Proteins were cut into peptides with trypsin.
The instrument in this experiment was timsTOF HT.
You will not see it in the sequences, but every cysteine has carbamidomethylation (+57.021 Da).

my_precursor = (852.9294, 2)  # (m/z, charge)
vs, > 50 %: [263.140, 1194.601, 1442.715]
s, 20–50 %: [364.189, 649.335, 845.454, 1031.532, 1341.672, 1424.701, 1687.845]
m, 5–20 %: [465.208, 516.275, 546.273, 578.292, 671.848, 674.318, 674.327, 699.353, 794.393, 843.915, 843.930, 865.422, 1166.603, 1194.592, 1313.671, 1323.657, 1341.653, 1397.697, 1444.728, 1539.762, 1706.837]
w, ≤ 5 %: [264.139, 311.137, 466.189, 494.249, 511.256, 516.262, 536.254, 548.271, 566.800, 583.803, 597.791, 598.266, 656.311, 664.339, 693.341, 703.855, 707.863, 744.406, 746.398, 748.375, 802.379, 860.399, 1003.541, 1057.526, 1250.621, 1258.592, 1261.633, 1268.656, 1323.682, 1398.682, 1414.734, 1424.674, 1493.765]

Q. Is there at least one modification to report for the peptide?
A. No, there is none to report.

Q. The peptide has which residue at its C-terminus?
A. The residue is phenylalanine (F).

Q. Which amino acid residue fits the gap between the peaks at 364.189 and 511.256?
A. The gap equals 147.067 and corresponds to phenylalanine (F), which has a residue mass of 147.068.

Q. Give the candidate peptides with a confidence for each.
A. TPEHIAPVWYFTPF
P(correct): 0.99
Not ruled out: none

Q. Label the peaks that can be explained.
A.
* 263.14 = y2+
* 311.14 = internal YF
* 364.19 = y3+
* 465.21 = b4+
* 511.26 = y4+
* 516.28 = b9++
* 546.27 = internal PVWY
* 578.29 = b5+
* 597.79 = b10++
* 598.27 = internal WYFT
* 649.34 = b6+
* 656.31 = y5-H2O+
* 674.32 = y5+
* 693.34 = internal PVWYF
* 746.40 = b7+
* 794.39 = internal PVWYFT
* 843.92 = precursor-H2O++
* 845.45 = b8+
* 860.40 = y6+
* 1003.54 = a9+
* 1031.53 = b9+
* 1166.60 = a10+
* 1194.59 = b10+
* 1313.67 = a11+
* 1323.66 = b11-H2O+
* 1341.67 = b11+
* 1424.70 = b12-H2O+
* 1442.72 = b12+
* 1539.76 = b13+